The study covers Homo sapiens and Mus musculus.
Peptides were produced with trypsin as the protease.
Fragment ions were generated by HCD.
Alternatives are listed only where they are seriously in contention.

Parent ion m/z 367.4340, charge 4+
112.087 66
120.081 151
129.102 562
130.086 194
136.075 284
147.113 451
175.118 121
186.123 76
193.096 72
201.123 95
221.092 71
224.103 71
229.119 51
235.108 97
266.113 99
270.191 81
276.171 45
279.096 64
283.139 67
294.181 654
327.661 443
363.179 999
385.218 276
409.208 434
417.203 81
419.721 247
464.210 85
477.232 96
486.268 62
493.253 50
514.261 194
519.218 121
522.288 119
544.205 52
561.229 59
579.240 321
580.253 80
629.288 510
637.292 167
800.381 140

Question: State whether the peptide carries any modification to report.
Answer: No, none to report.

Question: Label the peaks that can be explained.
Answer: 112.087 (imm. R-NH3), 136.075 (imm. Y), 175.118 (y1), 193.096 (internal-GY-CO), 201.123 (internal-LD-CO), 221.092 (internal-GY), 229.119 (internal-LD), 270.191 (b2), 327.661 (y5^2+), 363.179 (y6^2+), 385.218 (b3), 417.203 (y3-NH3), 419.721 (y7^2+), 477.232 (y8^2+), 486.268 (a4), 514.261 (b4), 629.288 (b5), 637.292 (y5-NH3)

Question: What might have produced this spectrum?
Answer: RLDEDLAGYCRR (high)

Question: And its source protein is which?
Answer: 2',3'-cyclic-nucleotide 3'-phosphodiesterase (Cnp, P16330, Mus musculus), residues 102 to 113.

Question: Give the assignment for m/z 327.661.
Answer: m/z 327.661 is labelled y5^2+, which refers to the last 5 residues (GYCRR), charge 2+.